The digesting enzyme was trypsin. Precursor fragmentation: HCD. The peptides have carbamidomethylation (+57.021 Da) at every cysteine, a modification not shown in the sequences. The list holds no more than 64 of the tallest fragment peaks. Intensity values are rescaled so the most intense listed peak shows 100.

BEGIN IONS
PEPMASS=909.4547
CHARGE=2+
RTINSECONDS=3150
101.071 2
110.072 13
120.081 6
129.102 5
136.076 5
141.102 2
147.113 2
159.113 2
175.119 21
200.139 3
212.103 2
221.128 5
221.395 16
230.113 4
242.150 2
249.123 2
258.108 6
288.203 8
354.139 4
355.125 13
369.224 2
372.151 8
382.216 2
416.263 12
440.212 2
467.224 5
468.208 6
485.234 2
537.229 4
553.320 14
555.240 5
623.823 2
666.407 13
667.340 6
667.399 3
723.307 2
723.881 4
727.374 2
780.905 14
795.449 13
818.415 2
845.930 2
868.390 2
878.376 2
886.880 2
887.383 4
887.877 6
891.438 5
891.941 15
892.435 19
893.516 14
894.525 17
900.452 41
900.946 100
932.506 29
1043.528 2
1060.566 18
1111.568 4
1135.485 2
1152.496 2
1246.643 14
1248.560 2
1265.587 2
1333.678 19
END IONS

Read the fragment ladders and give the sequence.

Converting the precursor at m/z 909.4547 (2+) to neutral mass gives 1816.895 Da.

Start at 19.018 (water plus a proton) and follow the y series from the C-terminus:
y1 175.119: +156.101 = R
y2 288.203: +113.084 = L/I
y3 416.263: +128.060 = Q
y4 553.320: +137.057 = H
y5 666.407: +113.087 = L/I
y6 795.449: +129.042 = E
y7 932.506: +137.057 = H
y8 1060.566: +128.060 = Q
y9 1246.643: +186.077 = W
y10 1333.678: +87.035 = S
From the final y ion to the whole peptide (MH+): 484.22 = an unassigned stretch

The b series goes from the N-terminus, and its starting value is a proton (1.007):
b2 258.108: +257.101 = possibly A + W, or C(+57.02) + P, or E + Q (order not shown)
b3 372.151: +114.043 = N
b4 485.234: +113.083 = L/I
b? 1152.496: +667.262 = an unassigned stretch
b? 1265.587: +113.091 = L/I

So far the sequence reads [gap 257.101]NLSWQHELHQLR, with masses in place of the unread parts. Read L as L or I.

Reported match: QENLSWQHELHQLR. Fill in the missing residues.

QE accounts for the 257.101 gap (calc. 257.101).
Peptide mass: 1816.897 Da (calculated).

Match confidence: confident, 99%
Peaks accounted for: 101.071 is a1, 110.072 is immonium H, 175.119 is y1, 230.113 is a2, 242.150 is QL internal, 258.108 is b2, 288.203 is y2, 354.139 is b3-18, 355.125 is b3-17, 372.151 is b3, 416.263 is y3, 467.224 is b4-18, 468.208 is b4-17, 485.234 is b4, 553.320 is y4, 555.240 is b5-17, 623.823 is y9(2+), 666.407 is y5, 667.340 is y10(2+), 723.881 is y11(2+), 780.905 is y12(2+), 795.449 is y6, 868.390 is b7-18, 900.452 is parent-18(2+), 900.946 is parent-17(2+), 932.506 is y7, 1043.528 is y8-17, 1060.566 is y8, 1135.485 is b9-17, 1152.496 is b9, 1246.643 is y9, 1248.560 is b10-17, 1265.587 is b10, 1333.678 is y10